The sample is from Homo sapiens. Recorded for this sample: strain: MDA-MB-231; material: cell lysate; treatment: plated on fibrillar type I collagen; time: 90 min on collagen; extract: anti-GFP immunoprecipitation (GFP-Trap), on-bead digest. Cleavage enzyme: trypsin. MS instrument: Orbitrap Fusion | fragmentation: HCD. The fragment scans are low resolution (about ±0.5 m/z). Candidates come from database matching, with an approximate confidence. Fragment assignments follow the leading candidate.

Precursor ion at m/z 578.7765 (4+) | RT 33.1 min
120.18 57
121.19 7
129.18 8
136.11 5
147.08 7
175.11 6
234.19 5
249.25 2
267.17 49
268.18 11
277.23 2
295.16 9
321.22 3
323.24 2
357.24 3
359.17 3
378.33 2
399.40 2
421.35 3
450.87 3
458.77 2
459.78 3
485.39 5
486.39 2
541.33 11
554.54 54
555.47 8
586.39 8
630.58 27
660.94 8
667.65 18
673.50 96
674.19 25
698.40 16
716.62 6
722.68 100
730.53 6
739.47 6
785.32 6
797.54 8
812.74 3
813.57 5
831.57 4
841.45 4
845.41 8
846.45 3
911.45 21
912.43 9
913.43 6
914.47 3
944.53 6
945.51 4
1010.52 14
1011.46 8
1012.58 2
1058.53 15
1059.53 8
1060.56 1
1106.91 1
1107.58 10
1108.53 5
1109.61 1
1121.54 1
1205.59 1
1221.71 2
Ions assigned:
m/z 147.08: y(1)+ +K
m/z 234.19: y(2)+ +S
m/z 321.22: y(3)+ +S
m/z 378.33: y(4)+ +G
m/z 541.33: y(5)+ +Y
m/z 785.32: y(7)+ +ED
m/z 1010.52: y(9)+ +PK
m/z 1107.58: y(10)+ +P
m/z 554.54: y(10)++
m/z 1221.71: y(11)+ +N
m/z 660.94: y(12)++ +V
m/z 831.57: y(15)++ +PED
m/z 630.58: y(17)+++ +AR
m/z 673.50: y(18)+++ +E
m/z 295.16: b(2)+ +FF
m/z 1205.59: b(10)+
m/z 129.18: y(1)-H2O+
m/z 277.23: b(2)-H2O+
m/z 730.53: b(6)-H2O+
m/z 267.17: a(2)+
m/z 722.68: y(19)+++ or b(19)+++
m/z 120.18: F immonium
m/z 136.11: Y immonium
m/z 1011.46: y(9)+ 13C
m/z 1108.53: y(10)+ 13C
Ranking:
1. FFEARPEDVNPPKEDYGSSK - 0.99
Modifications: none | Chemical formula: C103H150N26O35 | Precursor error: +0.5 ppm | Intensity explained: 67% | Bond coverage: 13 of 19 | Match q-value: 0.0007 | Order taken from the database: A4-R5, P6-D8, P12-K13, E14-D15